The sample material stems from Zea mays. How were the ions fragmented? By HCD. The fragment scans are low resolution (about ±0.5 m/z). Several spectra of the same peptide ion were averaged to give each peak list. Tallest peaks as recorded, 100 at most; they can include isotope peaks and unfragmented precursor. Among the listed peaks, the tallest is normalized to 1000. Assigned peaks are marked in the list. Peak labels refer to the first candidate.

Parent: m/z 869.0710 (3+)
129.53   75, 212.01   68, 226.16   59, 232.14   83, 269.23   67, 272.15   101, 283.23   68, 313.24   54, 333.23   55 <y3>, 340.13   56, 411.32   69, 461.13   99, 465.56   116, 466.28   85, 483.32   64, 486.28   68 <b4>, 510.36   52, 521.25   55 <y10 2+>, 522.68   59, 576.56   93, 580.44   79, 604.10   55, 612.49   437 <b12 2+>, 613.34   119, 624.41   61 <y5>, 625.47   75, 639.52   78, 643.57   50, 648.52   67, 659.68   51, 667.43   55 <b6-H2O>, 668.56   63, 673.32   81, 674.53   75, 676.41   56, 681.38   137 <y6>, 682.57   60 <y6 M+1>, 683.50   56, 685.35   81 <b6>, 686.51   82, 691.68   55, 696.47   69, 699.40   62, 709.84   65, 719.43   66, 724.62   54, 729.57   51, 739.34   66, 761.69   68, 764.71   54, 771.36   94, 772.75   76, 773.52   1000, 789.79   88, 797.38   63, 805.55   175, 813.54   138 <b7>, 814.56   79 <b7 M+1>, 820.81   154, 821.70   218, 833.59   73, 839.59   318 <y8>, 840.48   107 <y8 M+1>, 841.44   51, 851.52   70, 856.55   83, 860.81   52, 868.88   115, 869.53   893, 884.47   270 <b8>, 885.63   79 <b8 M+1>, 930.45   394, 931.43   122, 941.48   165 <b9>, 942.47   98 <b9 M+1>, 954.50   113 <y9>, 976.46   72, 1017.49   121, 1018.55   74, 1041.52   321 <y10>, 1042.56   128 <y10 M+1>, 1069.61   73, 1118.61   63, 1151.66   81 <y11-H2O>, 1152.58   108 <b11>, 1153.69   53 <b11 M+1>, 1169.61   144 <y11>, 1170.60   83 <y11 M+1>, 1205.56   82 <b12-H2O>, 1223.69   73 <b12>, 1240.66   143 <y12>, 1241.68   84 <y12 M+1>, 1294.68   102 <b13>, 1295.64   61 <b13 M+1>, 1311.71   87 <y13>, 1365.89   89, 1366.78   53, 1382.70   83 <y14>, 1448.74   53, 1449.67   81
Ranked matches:
  RAEEAQQAGPNAAAAQSN(+0.98)GTGYQASR (confident, 99%)
Molecular formula: C104H165N37O42; Matched intensity: 36%; Bonds covered: 16 of 25